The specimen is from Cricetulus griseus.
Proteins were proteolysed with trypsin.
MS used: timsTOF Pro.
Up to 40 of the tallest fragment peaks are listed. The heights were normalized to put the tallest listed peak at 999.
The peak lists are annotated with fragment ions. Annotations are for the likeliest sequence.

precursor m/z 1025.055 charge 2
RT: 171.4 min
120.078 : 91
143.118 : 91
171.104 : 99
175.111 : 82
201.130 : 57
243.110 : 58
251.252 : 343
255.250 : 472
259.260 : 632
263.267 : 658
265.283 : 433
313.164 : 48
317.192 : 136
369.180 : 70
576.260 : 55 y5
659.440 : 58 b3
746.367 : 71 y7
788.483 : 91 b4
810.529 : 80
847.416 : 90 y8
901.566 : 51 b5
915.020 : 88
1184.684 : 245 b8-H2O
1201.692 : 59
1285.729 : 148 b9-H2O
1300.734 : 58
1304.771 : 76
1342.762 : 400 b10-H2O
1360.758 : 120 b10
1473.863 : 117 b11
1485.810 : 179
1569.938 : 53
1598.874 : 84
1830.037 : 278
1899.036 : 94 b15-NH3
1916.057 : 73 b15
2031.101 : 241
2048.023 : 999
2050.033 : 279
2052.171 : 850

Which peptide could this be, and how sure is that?
(tmtpro)-LQLELDSVTGLLNQSD, secure, 99%

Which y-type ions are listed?
y5, y7 and y8.

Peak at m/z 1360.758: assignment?
The annotation at m/z 1360.758 is b10, which stands for the first 10 residues (LQLELDSVTG), charge 1+.